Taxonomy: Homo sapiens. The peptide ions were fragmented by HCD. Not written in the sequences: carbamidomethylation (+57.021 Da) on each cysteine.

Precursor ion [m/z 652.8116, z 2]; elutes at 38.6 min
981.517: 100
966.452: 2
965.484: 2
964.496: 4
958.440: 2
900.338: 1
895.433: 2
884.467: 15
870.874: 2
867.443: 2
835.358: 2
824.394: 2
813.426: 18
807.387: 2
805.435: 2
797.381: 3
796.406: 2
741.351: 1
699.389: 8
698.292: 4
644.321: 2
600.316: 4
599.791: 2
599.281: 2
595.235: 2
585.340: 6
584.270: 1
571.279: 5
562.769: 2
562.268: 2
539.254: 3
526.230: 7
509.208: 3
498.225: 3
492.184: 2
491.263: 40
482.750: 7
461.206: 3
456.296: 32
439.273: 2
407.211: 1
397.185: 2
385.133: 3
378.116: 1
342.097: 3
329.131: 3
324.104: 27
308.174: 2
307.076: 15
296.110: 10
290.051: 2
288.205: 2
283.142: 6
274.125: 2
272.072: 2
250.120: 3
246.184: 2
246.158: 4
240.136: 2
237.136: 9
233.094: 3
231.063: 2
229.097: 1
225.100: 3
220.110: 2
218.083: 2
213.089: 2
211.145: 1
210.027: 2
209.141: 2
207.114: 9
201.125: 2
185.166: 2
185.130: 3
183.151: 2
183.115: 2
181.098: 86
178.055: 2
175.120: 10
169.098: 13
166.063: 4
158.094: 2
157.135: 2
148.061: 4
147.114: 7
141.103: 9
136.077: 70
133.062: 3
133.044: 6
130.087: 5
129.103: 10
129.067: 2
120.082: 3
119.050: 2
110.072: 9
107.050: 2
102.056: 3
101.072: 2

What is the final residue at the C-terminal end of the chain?
Arginine, i.e. R.

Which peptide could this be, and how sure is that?
YCPANNEPIAR [very high]

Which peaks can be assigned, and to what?
ion	m/z
imm(E)	102.056
imm(C(cam))	133.044
imm(Y)	136.077
internal PA-CO	141.103
internal IA-CO	157.135
y1-NH3	158.094
internal PA	169.098
y1	175.120
internal PI-CO	183.151
internal IA	185.130
internal PI	211.145
y2	246.158
internal PAN	283.142
a2	296.110
b2	324.104
internal CPA	329.131
internal PANN	397.185
y4-NH3	439.273
y4	456.296
y9-NH3++	482.750
y9++	491.263
internal PANNE	526.230
y10-H2O++	562.268
y10-NH3++	562.769
y10++	571.279
y5	585.340
y6	699.389
y7-NH3	796.406
y7	813.426
y8-NH3	867.443
y8	884.467
y9-NH3	964.496
y9	981.517

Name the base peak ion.
m/z: 981.517 | Ion: y9 | Description: the last 9 residues (PANNEPIAR), charge 1+

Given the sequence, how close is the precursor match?
Theoretical m/z = 652.8062, thus error = +8.2 ppm.

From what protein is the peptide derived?
Alpha-aminoadipic semialdehyde dehydrogenase (ALDH7A1, P49419), residues 69 to 79.